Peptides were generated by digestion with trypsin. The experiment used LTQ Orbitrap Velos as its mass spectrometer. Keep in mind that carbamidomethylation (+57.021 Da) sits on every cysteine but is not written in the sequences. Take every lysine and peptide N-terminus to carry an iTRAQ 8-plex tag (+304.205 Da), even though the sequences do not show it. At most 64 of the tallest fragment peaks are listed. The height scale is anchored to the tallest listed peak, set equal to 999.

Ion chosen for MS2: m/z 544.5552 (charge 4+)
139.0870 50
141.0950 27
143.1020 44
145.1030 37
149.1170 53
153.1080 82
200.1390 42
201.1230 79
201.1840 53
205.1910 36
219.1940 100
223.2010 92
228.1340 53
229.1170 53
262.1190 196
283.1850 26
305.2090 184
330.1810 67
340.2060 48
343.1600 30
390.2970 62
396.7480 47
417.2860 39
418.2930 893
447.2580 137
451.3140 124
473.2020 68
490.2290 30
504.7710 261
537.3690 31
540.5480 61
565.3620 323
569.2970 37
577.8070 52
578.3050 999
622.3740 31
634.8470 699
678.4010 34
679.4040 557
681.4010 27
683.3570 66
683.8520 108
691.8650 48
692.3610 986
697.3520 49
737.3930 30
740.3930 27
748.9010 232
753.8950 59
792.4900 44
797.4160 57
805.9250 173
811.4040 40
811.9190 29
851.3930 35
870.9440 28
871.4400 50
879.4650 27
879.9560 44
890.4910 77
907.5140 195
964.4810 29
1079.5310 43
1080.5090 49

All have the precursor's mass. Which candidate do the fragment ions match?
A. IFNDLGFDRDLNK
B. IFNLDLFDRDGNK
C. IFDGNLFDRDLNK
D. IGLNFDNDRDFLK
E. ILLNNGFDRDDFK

Option B: IFNLDLFDRDGNK.

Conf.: very high, 99%
Labelled peaks:
internal-NL-CO 200.1390
internal-LD-CO 201.1230
internal-NL 228.1340
internal-LD 229.1170
internal-FN 262.1190
y2^2 283.1850
tag ion 305.2090
internal-NLD 343.1600
a1 390.2970
b1 418.2930
y5^2 447.2580
y1 451.3140
internal-FNLD 490.2290
y6^2 504.7710
a2 537.3690
b2 565.3620
y7-H2O^2 569.2970
y7^2 578.3050
y3 622.3740
y8^2 634.8470
b3 679.4040
y9-H2O^2 683.3570
y9-NH3^2 683.8520
y9^2 692.3610
y10-NH3^2 740.3930
y10^2 748.9010
b4 792.4900
b11-NH3^2 797.4160
b11^2 805.9250
y12-NH3^2 870.9440
y12-NH3^2 M+1 871.4400
y12^2 879.4650
b5-NH3 890.4910
b5 907.5140